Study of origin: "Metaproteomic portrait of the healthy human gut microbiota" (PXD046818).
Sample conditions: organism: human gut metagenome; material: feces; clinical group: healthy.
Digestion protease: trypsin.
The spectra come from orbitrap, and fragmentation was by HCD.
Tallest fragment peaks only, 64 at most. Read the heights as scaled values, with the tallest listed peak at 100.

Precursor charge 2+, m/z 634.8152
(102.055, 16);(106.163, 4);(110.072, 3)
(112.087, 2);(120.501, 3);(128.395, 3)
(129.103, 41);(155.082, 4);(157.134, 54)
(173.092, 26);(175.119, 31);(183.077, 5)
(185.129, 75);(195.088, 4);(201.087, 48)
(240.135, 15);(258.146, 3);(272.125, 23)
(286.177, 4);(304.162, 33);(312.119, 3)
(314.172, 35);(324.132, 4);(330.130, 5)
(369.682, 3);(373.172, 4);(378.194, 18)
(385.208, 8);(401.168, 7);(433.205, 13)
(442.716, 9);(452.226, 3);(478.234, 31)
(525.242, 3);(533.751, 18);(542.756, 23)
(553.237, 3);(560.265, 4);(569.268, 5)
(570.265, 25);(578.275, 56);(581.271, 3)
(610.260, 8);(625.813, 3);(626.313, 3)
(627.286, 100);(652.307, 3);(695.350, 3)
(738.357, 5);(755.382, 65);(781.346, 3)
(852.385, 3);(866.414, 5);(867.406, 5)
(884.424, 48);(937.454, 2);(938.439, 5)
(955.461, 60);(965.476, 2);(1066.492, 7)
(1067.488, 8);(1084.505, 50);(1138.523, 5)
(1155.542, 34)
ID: IAEAEKGHEER
Chance of being right: 99%
Next best: -
PTMs: none | Monoisotopic mass: 1267.6157 Da | Precursor mass error: +0.1 ppm | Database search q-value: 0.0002
Peak identities:
  102.055 immonium E
  110.072 immonium H
  112.087 immonium R-NH3
  157.134 a2
  173.092 internal AE-CO
  175.119 y1
  183.077 internal AE-H2O
  185.129 b2
  195.088 internal GH
  201.087 internal AE
  240.135 internal EK-H2O
  258.146 internal EK
  272.125 internal AEA
  286.177 a3
  304.162 y2
  312.119 internal EAE-H2O
  314.172 b3
  324.132 internal GHE
  330.130 internal EAE
  369.682 y6-NH3(2+)
  378.194 y6(2+)
  385.208 b4
  401.168 internal AEAE
  433.205 y3
  442.716 y7(2+)
  452.226 internal EKGH
  478.234 y8(2+)
  533.751 y9-H2O(2+)
  542.756 y9(2+)
  553.237 y4-NH3
  569.268 y10-H2O(2+)
  570.265 y4
  578.275 y10(2+)
  610.260 y5-NH3
  625.813 p-H2O(2+)
  626.313 p-H2O(2+) iso1
  627.286 y5
  738.357 y6-NH3
  755.382 y6
  866.414 y7-H2O
  867.406 y7-NH3
  884.424 y7
  937.454 y8-H2O
  938.439 y8-NH3
  955.461 y8
  965.476 b9
  1066.492 y9-H2O
  1067.488 y9-NH3
  1084.505 y9
  1138.523 y10-NH3
  1155.542 y10